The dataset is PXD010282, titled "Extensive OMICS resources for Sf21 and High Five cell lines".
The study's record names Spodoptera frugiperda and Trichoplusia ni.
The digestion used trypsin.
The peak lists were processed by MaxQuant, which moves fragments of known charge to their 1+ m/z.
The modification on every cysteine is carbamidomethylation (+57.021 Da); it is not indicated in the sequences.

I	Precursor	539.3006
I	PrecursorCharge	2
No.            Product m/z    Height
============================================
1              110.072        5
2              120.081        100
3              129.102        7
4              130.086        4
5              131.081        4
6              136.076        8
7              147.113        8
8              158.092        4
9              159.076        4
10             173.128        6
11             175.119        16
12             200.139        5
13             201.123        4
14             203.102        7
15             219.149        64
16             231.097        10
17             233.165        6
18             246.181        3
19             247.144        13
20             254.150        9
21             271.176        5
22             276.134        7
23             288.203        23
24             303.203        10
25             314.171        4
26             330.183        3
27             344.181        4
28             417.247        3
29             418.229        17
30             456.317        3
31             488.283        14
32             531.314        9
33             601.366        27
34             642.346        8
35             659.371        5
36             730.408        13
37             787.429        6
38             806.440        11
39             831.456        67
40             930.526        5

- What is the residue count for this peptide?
  The peptide is 9 residues long.

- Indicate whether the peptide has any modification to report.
  No, none.

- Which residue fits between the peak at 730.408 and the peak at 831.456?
  Spacing 101.048 -> threonine (T), residue mass 101.048.

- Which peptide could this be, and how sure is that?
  {"FVTELAELR": "almost certain, 99%"}

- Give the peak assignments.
  175.119: y1, 288.203: y2, 417.247: y3, 488.283: y4, 601.366: y5, 730.408: y6, 831.456: y7, 930.526: y8, 247.144: b2, 158.092: y1-NH3, 271.176: y2-NH3, 330.183: b3-H2O, 219.149: a2, 173.128: int VT-CO, 201.123: int VT, 203.102: int TE-CO, 231.097: int TE, 314.171: int ELA, 344.181: int TEL, 120.081: imm. F

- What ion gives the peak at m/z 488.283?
  That peak, m/z 488.283, is y4: the last 4 residues (AELR), charge 1+.

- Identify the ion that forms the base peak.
  The identity of the m/z 120.081 peak is imm. F: the immonium ion of phenylalanine.

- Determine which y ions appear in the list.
  y1, y2, y3, y4, y5, y6, y7 and y8.